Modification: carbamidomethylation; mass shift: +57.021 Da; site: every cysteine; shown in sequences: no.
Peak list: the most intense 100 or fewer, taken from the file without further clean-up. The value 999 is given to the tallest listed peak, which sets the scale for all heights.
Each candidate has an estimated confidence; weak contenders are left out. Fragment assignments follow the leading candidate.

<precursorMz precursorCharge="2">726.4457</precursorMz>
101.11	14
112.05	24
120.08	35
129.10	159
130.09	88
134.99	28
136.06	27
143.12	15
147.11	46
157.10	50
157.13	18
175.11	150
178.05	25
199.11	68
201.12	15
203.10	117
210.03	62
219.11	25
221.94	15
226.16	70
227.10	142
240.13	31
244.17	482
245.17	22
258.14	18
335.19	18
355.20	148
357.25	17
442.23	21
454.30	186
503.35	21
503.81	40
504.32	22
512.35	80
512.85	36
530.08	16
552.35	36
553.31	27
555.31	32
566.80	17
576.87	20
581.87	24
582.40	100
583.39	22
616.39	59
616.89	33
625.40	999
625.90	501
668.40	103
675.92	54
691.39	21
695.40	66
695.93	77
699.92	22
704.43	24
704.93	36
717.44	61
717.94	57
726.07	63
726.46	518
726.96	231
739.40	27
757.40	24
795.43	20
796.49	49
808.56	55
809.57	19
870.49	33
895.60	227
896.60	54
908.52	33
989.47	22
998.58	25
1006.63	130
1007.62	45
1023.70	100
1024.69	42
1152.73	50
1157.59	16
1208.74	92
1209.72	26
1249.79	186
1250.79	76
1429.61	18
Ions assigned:
* 147.11 = y1 +K
* 244.17 = y2 +P
* 357.25 = y3 +L
* 454.30 = y4 +P
* 582.40 = y5 +K
* 808.56 = y7 +LL
* 895.60 = y8 +S
* 1023.70 = y9 +K
* 512.35 = y9++
* 1152.73 = y10 +E
* 576.87 = y10++
* 1249.79 = y11 +P
* 625.40 = y11++
* 675.92 = y12++ +T
* 203.10 = b2 +TT
* 757.40 = b7
* 870.49 = b8 +L
* 998.58 = b9 +K
* 1208.74 = b11 +PL
* 129.10 = y1-H2O
* 130.09 = y1-NH3
* 226.16 = y2-H2O
* 503.35 = y9-H2O++
* 616.39 = y11-H2O++
* 739.40 = b7-H2O
* 175.11 = a2
* 717.44 = precursor-H2O++
* 199.11 = int. TP
* 201.12 = int. SL
* 227.10 = int. PE
* 240.13 = int. EK-H2O
* 258.14 = int. EK
* 355.20 = int. PEK
* 442.23 = int. PEKS
* 555.31 = int. PEKSL
* 668.40 = int. PEKSLL
* 101.11 = imm(K)
* 245.17 = y2 iso1
* 512.85 = y9++ iso1
* 616.89 = y11-H2O++ iso1
* 625.90 = y11++ iso1
* 717.94 = precursor-H2O++ iso1
* 896.60 = y8 iso1
* 1250.79 = y11 iso1
Sequence: TTPEKSLLKPLPK
Match probability: 99%
Precursor error: +0.6 ppm
Explained intensity: 71%
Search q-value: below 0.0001
Protein's organism: Staphylococcus aureus
Order not fixed by the main ion series: none

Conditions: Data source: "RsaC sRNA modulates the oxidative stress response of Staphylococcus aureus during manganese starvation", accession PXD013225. Organism(s): Staphylococcus aureus. The study examines how the atypical small RNA RsaC of Staphylococcus aureus controls the oxidative stress response, manganese import and nutritional immunity. Label-free proteomics compared cytoplasmic proteins of tested strains grown for 6 h in BHI or in manganese-depleted (chelex-treated) BHI with or without added MnCl2. The sample: material: cytoplasmic proteins; method: label-free nanoLC-MS/MS. Enzyme used for proteolysis: trypsin.